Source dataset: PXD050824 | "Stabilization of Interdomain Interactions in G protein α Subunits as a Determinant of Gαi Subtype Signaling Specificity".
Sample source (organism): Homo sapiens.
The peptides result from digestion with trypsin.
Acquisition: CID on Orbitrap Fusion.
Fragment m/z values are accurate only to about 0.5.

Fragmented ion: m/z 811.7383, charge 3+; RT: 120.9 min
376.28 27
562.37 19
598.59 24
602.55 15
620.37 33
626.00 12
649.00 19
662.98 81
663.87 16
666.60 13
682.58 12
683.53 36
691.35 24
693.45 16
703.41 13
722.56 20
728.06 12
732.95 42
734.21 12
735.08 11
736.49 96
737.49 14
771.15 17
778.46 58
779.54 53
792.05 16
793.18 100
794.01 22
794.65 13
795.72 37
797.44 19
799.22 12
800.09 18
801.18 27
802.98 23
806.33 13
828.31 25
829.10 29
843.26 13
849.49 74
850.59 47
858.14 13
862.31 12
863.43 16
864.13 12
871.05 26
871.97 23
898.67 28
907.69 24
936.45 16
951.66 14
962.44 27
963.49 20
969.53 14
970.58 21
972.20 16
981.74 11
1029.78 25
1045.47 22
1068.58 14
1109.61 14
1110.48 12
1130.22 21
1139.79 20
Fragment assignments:
y6	620.37
y7	691.35
y8	778.46
y9	849.49
y11	1109.61
b8++	598.59
b9++	662.98
b10++	736.49
b11++	793.18
b14++	907.69
b19++	1130.22
b14-H2O++	898.67
y9 13C	850.59
y11 13C	1110.48
Rank 1: [+229.1629]-DRFFQGSQEFLASASASAER - high
Modified residues: a TMT 6/10/11-plex tag on the N-terminus; Chemical formula: C103[13C]4H162N29[15N]O35; Share of listed intensity explained: 40%; From protein: Zinc finger CCCH-type antiviral protein 1 (ZC3HAV1, Q7Z2W4); Position in protein: 251-270; Organism: Homo sapiens; Precursor neutral mass: 2432.193 Da; Residues whose order the peaks leave open: D1-Q8, S15-E19